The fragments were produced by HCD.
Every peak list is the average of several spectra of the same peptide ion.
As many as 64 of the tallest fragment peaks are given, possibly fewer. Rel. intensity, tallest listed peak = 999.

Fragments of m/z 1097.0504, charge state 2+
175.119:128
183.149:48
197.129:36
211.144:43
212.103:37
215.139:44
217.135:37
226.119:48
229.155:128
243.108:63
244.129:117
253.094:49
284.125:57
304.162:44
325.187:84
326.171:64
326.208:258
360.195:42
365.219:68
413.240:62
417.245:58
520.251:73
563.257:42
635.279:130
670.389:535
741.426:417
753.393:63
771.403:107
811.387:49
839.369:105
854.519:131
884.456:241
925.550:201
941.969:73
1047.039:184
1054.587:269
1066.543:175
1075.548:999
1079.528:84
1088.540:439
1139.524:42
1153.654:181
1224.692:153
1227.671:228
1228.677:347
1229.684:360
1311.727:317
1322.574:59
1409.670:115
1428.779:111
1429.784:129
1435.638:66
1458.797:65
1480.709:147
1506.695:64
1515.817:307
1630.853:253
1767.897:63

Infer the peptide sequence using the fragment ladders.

Charge 2+ and m/z 1097.0504 put the neutral mass of the precursor at 2192.086 Da.

y ladder, starting at 19.018 for water plus a proton, read from the C-terminus:
y1 175.119: +156.101 = R
y2 304.162: +129.043 = E
y3 417.245: +113.083 = L/I
y 670.389: +253.144 = perhaps P + R (order unknown)
y 741.426: +71.037 = A
y 854.519: +113.093 = L/I
y 925.550: +71.031 = A
y 1054.587: +129.037 = E
y 1153.654: +99.067 = V
y 1224.692: +71.038 = A
y 1311.727: +87.035 = S
y 1458.797: +147.070 = F
y 1515.817: +57.020 = G
y 1630.853: +115.036 = D
y 1767.897: +137.044 = H
End of the y ladder to MH+: 425.20 = residues not identified by this step

The b ladder begins at 1.007 (a proton) and is read from the N-terminus:
b 563.257: +562.250 = residues not identified by this step
b 1139.524: +576.267 = residues not identified by this step

The steps fix (425.20 Da)HDGFSAVEALA(253.144 Da)LER, where a mass stands for residues that they leave open. Mass does not tell L from I, so L stands for either.

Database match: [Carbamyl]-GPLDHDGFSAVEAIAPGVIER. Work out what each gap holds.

425.20 = [Carbamyl]-GPLD (calculated 425.191)
253.144 = PGV (calculated 253.143)
Peptide mass: 2192.086 Da (calculated).

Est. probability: 0.99
Matched peaks:
175.119 → y1
304.162 → y2
417.245 → y3
670.389 → y6
741.426 → y7
854.519 → y8
925.550 → y9
1054.587 → y10
1153.654 → y11
1224.692 → y12
1311.727 → y13
1458.797 → y14
1515.817 → y15
1630.853 → y16
1767.897 → y17
884.456 → y17++
941.969 → y18++
1047.039 → y20++
563.257 → b5
1139.524 → b11
1088.540 → precursor-NH3++
183.149 → int PL-CO
211.144 → int PL
226.119 → int APG
253.094 → int DH
325.187 → int APGV
326.171 → int PLD
413.240 → int VEAI
635.279 → int PLDHDG